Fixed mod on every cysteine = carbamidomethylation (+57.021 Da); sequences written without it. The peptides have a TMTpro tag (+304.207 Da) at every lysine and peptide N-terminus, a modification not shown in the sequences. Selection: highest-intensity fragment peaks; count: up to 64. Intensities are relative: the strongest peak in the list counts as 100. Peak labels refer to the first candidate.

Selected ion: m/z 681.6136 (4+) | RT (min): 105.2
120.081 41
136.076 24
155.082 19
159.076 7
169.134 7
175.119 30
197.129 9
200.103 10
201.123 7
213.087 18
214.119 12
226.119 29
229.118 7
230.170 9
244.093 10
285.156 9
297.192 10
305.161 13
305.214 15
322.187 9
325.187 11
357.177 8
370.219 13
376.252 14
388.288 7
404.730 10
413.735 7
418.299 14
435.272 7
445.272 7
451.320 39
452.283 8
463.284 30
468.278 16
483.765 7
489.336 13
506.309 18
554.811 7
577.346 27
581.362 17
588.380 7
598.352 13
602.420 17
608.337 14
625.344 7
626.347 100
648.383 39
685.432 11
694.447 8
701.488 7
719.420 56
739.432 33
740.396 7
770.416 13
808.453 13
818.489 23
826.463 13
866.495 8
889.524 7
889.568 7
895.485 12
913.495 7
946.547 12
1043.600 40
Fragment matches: y1 175.119, y2 322.187, y3 435.272, y4 506.309, y5 577.346, y6 648.383, y7 719.420, y8 818.489, y9 889.524, y10 946.547, y11 1043.600, b1 376.252, b2 463.284, b3 626.347, b4 739.432, b5 826.463, b6 913.495, y2-NH3 305.161, b3-H2O 608.337, b5-H2O 808.453, b6-H2O 895.485, a3 598.352, PG internal 155.082, SA internal 159.076, AQ internal 200.103, IS internal 201.123, PD internal 213.087, AAA internal 214.119, QP internal 226.119, LD internal 229.118, DQ internal 244.093, AAAA internal 285.156, PGAV internal 325.187, QLD internal 357.177, imm F 120.081, imm Y 136.076, cleaved tag 305.214
Top candidate: ASYISSAQLDQPDPGAVAAAAIFR
Confidence: 99%
Formula: C115[13C]7H192N30[15N]2O38 | Taxon: Rattus norvegicus | Residues the ladder does not order: A7-D13

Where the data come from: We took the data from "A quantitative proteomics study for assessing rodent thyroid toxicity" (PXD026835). The specimen is from Rattus norvegicus. Sample details: strain: Wistar (RjHan:WI), male; material: liver; fraction: 2. Cleaved with trypsin. The measurements used Q Exactive HF as the mass spectrometer and HCD for fragmentation.